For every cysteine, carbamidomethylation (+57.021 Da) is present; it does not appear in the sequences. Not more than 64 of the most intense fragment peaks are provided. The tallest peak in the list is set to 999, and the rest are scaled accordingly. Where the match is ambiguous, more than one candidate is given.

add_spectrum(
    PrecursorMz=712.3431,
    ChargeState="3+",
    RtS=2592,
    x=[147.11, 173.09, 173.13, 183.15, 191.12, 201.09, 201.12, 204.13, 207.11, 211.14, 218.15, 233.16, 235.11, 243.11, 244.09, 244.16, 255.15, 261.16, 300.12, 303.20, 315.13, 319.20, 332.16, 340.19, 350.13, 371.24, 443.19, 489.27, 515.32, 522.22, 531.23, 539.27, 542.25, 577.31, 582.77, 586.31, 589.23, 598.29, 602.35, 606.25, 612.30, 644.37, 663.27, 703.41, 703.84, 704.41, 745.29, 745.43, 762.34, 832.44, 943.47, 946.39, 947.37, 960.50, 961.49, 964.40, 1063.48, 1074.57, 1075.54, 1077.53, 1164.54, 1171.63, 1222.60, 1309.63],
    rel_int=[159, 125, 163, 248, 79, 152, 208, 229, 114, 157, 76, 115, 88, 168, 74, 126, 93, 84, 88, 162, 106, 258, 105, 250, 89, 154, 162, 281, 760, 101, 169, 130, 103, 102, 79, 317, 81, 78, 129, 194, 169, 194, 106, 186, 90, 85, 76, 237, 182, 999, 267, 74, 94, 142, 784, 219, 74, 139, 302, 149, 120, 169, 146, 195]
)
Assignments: 147.11 is y1 +K | 218.15 is y2 +A | 319.20 is y3 +T | 515.32 is y5 +PV | 644.37 is y6 +E | 832.44 is y8 +ST | 961.49 is y9 +E | 1074.57 is y10 +L | 1171.63 is y11 +P | 586.31 is y11²⁺ | 201.09 is b2 +AE | 315.13 is b3 +N | 443.19 is b4 +Q | 606.25 is b5 +Y | 663.27 is b6 +G | 762.34 is b7 +V | 964.40 is b9 +SD | 201.12 is y2-NH3 | 943.47 is y9-H2O | 577.31 is y11-H2O²⁺ | 589.23 is b5-NH3 | 946.39 is b9-H2O | 947.37 is b9-NH3 | 173.09 is a2 | 183.15 is internal PL-CO | 211.14 is internal PL | 243.11 is internal NQ | 244.09 is internal EN | 300.12 is internal SDP | 340.19 is internal PLE
Rank 1: AENQYGVSDPLESTEPVTAK, 99%
Elemental formula: C91H143N23O36; Theoretical neutral mass: 2134.0066 Da; Explained intensity: 60%; Protein match: non-specific serine/threonine protein kinase (PSYICH_LOCUS4557, A0A9P0CR31); Protein positions: 6983-7002; Order not fixed by the main ion series: A1-E2, S8-D9, S13-T14, P16-V17

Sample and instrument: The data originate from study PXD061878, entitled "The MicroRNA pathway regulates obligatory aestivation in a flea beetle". The sample comes from Psylliodes chrysocephalus. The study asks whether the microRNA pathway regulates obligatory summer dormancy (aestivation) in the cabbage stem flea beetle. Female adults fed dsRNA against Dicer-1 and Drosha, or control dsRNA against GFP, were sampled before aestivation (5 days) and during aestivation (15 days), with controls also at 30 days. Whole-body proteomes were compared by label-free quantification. Experimental condition: material: whole body, adult females (pool of 4). Cleaved with trypsin. Fragmentation by HCD; spectra measured on Q Exactive.